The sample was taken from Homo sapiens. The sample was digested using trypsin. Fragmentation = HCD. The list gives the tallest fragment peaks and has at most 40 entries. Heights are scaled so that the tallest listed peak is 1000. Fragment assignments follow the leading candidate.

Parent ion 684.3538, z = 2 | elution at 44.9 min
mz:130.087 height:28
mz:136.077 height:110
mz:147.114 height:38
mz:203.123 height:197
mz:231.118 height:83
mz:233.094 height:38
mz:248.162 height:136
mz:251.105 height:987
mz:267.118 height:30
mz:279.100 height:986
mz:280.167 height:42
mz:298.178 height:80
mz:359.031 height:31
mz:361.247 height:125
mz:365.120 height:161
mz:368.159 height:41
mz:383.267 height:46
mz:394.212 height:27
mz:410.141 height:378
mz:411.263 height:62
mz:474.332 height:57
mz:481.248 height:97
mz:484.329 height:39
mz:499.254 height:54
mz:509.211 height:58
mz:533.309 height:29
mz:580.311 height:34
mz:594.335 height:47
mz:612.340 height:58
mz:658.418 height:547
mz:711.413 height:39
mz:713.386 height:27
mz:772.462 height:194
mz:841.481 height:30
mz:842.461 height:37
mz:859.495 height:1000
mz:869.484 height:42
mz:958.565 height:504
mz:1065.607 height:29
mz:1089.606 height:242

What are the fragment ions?
147.114 → y1 +K
248.162 → y2 +T
361.247 → y3 +I
474.332 → y4 +L
658.418 → y6 +PS
772.462 → y7 +N
859.495 → y8 +S
958.565 → y9 +V
1089.606 → y10 +M
279.100 → b2 +DY
410.141 → b3 +M
509.211 → b4 +V
130.087 → y1-NH3
841.481 → y8-H2O
842.461 → y8-NH3
251.105 → a2
203.123 → internal MV-CO
231.118 → internal MV
280.167 → internal PSL-H2O
298.178 → internal PSL
411.263 → internal PSLI
136.077 → Y immonium

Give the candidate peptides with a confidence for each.
DYMVSNPSLITK
Probability: 0.99
Competing matches: n/a

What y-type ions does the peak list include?
y1, y2, y3, y4, y6, y7, y8, y9 and y10.

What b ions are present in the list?
b2, b3 and b4.

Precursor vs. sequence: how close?
m/z calculated: 684.3474. Resulting error: +9.3 ppm.